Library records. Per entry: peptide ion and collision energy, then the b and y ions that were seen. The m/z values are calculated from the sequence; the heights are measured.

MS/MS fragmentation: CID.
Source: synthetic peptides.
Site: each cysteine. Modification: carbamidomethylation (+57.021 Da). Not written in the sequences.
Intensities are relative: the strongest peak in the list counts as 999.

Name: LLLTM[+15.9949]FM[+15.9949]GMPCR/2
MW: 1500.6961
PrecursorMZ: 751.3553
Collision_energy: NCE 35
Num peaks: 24
227.175 30 b2
335.150 30 y2
340.259 30 b3
432.202 999 y3
441.307 50 b4
457.688 20 y7^2+
531.205 40 y8^2+
563.243 70 y4
581.729 130 y9^2+
588.343 60 b5
620.264 290 y5
638.271 350 y10^2+
694.813 110 y11^2+
735.411 150 b6
767.300 70 y6
882.446 110 b7
914.368 160 y7
939.468 60 b8
1061.404 120 y8
1070.508 589 b9
1162.451 190 y9
1167.561 10 b10
1275.535 50 y10
1327.592 40 b11

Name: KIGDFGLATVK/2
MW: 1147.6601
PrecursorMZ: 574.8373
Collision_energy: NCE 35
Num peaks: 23
242.186 60 b2
246.181 40 y2
299.208 10 b3
347.229 60 y3
368.224 30 y7^2+
401.727 20 b8^2+
414.235 250 b4
418.266 60 y4
452.250 30 b9^2+
501.785 10 b10^2+
510.790 40 y10^2+
531.350 30 y5
561.303 50 b5
588.372 100 y6
618.325 20 b6
731.409 60 b7
735.440 519 y7
802.446 100 b8
850.467 70 y8
903.493 110 b9
907.488 999 y9
1002.562 200 b10
1020.572 659 y10

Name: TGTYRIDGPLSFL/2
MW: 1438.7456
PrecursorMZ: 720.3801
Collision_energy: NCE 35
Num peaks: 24
279.170 363 y2
366.202 164 y3
423.187 36 b4
481.241 54 b9^2+
537.783 145 b10^2+
576.339 327 y5
579.289 236 b5
581.299 581 b11^2+
590.822 54 y10^2+
633.361 636 y6
641.346 345 y11^2+
654.833 981 b12^2+
669.856 91 y12^2+
692.373 926 b6
748.388 145 y7
807.400 854 b7
861.472 164 y8
864.421 381 b8
961.474 36 b9
1017.573 91 y9
1074.558 999 b10
1161.590 745 b11
1180.636 91 y10
1308.658 54 b12

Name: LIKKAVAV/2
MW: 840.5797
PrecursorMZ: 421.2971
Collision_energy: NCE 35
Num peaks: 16
189.123 110 y2
227.175 230 b2
242.186 110 b4^2+
288.192 20 y3
308.213 80 y6^2+
327.239 60 b6^2+
355.270 40 b3
362.758 290 b7^2+
364.755 679 y7^2+
483.365 30 b4
487.324 150 y5
554.402 40 b5
615.419 999 y6
653.471 200 b6
724.508 150 b7
728.503 60 y7

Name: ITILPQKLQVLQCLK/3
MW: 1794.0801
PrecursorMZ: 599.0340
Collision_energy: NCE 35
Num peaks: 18
215.139 30 b2
328.223 70 b3
420.228 10 y3
441.307 110 b4
454.302 10 b8^2+
518.332 50 b9^2+
548.286 40 y4
567.866 40 b10^2+
624.408 20 b11^2+
661.370 60 y5
677.897 999 y11^2+
734.439 240 y12^2+
760.439 50 y6
790.981 470 y13^2+
824.995 40 b14^2+
841.505 70 y14^2+
888.497 20 y7
907.598 10 b8

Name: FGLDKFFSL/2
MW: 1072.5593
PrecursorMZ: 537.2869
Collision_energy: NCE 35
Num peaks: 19
205.097 150 b2
219.134 330 y2
281.155 140 b5^2+
318.181 120 b3
366.202 70 y3
428.224 50 b7^2+
433.208 180 b4
435.242 260 y7^2+
463.753 40 y8^2+
471.740 230 b8^2+
513.271 120 y4
561.303 110 b5
641.366 200 y5
708.372 190 b6
756.393 569 y6
855.440 999 b7
869.477 390 y7
926.498 250 y8
942.472 500 b8

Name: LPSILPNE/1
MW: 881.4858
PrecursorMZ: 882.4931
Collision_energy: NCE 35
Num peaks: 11
262.103 10 y2
298.176 110 b3
359.156 400 y3
411.260 819 b4
472.240 280 y4
524.344 999 b5
585.324 30 y5
621.397 40 b6
672.356 20 y6
735.440 120 b7
769.409 90 y7

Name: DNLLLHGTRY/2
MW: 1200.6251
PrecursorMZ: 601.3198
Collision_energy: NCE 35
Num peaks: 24
182.081 99 y1
230.077 123 b2
317.159 74 y5^2+
338.182 37 y2
343.161 234 b3
353.698 12 b6^2+
373.701 86 y6^2+
430.243 74 y7^2+
432.732 25 b8^2+
439.230 99 y3
456.245 185 b4
486.785 185 y8^2+
496.251 456 y4
510.783 999 b9^2+
543.806 370 y9^2+
569.329 160 b5
633.310 542 y5
706.388 185 b6
746.394 456 y6
763.410 210 b7
859.478 197 y7
864.457 25 b8
972.562 25 y8
1020.559 62 b9

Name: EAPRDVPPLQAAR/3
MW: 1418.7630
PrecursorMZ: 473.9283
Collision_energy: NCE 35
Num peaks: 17
223.130 10 y4^2+
246.156 10 y2
317.193 60 y3
328.198 20 y6^2+
334.672 30 b6^2+
376.724 999 y7^2+
383.198 100 b7^2+
431.725 30 b8^2+
445.252 140 y4
454.241 20 b4
488.267 70 b9^2+
552.296 40 b10^2+
558.336 40 y5
610.349 80 y11^2+
655.389 200 y6
668.336 110 b6
752.441 130 y7

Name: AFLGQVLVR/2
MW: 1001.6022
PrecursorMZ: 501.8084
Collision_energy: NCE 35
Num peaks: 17
175.119 100 y1
219.113 420 b2
274.187 260 y2
307.703 20 y5^2+
332.197 230 b3
387.271 230 y3
389.218 70 b4
392.756 490 y7^2+
466.290 100 y8^2+
486.340 230 y4
517.277 70 b5
614.398 160 y5
616.345 140 b6
671.420 999 y6
729.429 210 b7
784.504 929 y7
828.498 220 b8